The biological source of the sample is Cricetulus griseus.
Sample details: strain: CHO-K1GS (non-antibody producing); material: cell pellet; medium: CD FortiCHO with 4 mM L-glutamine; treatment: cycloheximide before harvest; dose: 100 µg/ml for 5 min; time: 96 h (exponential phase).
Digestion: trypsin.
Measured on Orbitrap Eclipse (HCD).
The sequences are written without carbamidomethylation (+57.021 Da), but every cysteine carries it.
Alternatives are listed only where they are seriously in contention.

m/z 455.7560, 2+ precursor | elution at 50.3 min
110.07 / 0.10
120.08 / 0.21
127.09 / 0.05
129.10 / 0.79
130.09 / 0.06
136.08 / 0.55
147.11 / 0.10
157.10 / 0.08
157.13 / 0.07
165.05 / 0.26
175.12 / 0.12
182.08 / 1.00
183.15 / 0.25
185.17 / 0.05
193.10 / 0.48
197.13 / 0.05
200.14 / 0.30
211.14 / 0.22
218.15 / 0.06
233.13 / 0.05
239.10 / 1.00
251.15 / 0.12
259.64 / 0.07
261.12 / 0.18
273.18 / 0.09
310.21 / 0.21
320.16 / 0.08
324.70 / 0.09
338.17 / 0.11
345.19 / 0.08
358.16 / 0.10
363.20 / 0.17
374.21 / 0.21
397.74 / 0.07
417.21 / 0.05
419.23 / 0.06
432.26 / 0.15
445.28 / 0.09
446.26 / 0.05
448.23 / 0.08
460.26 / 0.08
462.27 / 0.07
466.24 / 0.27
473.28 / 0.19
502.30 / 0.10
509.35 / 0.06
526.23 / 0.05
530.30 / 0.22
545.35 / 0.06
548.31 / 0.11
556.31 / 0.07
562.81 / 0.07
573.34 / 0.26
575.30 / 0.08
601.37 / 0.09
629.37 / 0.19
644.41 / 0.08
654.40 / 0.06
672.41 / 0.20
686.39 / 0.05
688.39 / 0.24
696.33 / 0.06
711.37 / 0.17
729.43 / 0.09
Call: AKYPIVGY
Match confidence: 0.99
Also possible: nothing close
Mods: none
Formula: C45H67N9O11
Calculated mass: 909.4960 Da
Bonds covered: 6 of 7
Measured neutral mass: 909.497 Da
Cleavage: one end was not made by the enzyme
Order not fixed by the main ion series: A1-K2
Fragment annotation: 136.08 Y immonium, 182.08 y1, 200.14 b2, 239.10 y2, 310.21 int PIV, 320.16 y3-H2O, 338.17 y3, 345.19 b3-H2O, 363.20 b3, 374.21 int YPI, 432.26 a4, 460.26 b4, 473.28 int YPIV, 502.30 int KYPI, 545.35 a5, 548.31 y5, 556.31 b5-NH3, 573.34 b5, 644.41 a6, 654.40 b6-H2O, 672.41 b6, 711.37 y6, 729.43 b7